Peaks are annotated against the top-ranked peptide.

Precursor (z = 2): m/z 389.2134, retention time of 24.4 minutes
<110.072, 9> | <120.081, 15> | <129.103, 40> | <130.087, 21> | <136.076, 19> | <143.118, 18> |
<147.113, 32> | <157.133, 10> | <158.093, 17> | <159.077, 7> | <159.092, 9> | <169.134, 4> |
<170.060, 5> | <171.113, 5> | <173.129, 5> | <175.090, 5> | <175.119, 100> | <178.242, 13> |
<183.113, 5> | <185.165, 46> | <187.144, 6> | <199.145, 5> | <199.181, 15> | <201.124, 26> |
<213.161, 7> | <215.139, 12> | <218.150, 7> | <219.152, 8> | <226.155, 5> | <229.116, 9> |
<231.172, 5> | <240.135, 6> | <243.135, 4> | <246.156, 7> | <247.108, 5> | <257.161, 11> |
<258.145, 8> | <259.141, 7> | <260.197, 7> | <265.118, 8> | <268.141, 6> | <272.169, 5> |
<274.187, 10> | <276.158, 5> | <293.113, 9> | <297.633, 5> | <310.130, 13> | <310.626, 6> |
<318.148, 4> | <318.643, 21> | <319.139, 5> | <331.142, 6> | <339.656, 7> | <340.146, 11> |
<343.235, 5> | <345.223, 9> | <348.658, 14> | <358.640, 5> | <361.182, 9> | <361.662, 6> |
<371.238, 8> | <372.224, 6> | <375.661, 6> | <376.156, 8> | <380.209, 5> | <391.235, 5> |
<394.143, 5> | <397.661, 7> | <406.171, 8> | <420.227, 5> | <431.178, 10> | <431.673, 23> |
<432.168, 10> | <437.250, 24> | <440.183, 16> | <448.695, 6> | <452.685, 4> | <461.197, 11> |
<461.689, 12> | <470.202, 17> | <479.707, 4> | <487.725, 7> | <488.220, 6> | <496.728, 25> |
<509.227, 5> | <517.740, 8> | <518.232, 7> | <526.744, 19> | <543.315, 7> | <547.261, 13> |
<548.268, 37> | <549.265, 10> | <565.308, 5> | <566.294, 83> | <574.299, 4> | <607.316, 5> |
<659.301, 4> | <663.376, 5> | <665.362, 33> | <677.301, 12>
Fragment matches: 129.103: y1-H2O | 130.087: y1-NH3 | 143.118: a2 | 147.113: y1 | 171.113: b2 | 260.197: y2 | 343.235: y3-CH4SO | 380.209: precursor-H2O++ | 518.232: b5 | 543.315: y5-CH4SO | 607.316: y5
Interpretation: GLAEM(+15.99)LK 0.80
Precursor neutral mass: 776.412 Da

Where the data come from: The analysed material came from Moorella thermoacetica ATCC 39073. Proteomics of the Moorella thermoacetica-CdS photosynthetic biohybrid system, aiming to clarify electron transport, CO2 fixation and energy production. Experimental condition: strain: ATCC 39073. Peptides were produced with trypsin as the protease. Peptides were fragmented with HCD and the spectra were recorded on Orbitrap Fusion Lumos.